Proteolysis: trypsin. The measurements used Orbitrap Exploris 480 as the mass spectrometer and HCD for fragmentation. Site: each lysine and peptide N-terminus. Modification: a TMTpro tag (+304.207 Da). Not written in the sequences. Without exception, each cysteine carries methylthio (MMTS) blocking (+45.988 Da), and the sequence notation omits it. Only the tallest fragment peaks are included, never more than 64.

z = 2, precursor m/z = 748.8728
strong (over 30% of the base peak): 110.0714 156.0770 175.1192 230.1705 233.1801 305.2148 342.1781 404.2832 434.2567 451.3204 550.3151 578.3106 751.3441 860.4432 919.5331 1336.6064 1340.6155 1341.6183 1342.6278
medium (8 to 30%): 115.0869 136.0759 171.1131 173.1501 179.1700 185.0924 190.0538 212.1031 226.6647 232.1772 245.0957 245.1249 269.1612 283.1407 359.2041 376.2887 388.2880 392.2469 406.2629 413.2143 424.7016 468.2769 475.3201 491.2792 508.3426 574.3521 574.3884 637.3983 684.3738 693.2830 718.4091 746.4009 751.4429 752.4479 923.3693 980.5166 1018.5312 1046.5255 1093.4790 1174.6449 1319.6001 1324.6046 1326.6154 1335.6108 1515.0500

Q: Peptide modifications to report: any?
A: None.

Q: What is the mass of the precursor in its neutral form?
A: 1495.731 Da, obtained as 2 × (m/z − 1.00728).

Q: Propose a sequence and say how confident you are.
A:
* VAVTEGCQPSR, probability 0.99

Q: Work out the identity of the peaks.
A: 175.1192 y1, 245.1249 y2-NH3, 305.2148 cleaved tag, 342.1781 y3-NH3, 359.2041 y3, 376.2887 a1, 404.2832 b1, 475.3201 b2, 574.3884 b3, 693.2830 y6, 923.3693 y8, 1093.4790 y10

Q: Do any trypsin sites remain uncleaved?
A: Count: 0.

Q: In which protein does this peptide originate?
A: Filamin-B (FLNB, O75369), residues 1320 to 1330.

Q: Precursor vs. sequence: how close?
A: The mass error is -9.2 ppm, as the calculated m/z is 748.8797.

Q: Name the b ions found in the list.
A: b1, b2 and b3.